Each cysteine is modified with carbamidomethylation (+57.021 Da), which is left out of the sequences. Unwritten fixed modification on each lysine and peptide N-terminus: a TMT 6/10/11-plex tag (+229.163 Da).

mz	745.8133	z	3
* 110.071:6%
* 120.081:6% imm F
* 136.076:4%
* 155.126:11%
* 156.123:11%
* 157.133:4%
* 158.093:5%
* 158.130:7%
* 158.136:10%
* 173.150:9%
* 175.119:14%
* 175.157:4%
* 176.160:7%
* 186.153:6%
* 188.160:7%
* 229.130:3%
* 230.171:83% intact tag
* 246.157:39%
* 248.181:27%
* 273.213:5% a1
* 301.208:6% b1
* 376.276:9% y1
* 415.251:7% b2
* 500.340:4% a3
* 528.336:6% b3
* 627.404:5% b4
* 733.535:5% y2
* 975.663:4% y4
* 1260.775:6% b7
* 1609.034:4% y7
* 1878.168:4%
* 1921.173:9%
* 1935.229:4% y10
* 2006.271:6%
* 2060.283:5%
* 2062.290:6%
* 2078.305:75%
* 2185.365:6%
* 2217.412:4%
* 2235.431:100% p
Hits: {"ANLVFKEIEKK": "90%"}
Modifications: only the fixed ones
Molecular formula: C93[13C]16H183N19[15N]4O25
Theoretical neutral mass: 2234.4174 Da
Mass error: +0.3 ppm
Cleavages seen: 7 of 10
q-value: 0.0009
Source protein: Sterol carrier protein 2 (SCP2, P22307)
Organism: Homo sapiens
Precursor neutral mass: 2234.418 Da

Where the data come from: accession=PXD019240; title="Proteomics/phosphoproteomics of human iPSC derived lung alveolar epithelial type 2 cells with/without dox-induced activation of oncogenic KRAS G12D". The biological source of the sample is Homo sapiens. Conditions of this sample: strain: iPSC line with NKX2-1 GFP and SFTPC tdTomato reporters; material: iPSC-derived alveolar epithelial type 2 cells; genotype: doxycycline-inducible KRAS G12D in AAVS1; extract: whole proteome; tmt mix: doxycycline vs vehicle. Proteins were proteolysed with trypsin. The mass spectrometer was Q Exactive HF-X. Peaks come from MaxQuant's processed lists, in which most multiply charged fragments are given as 1+.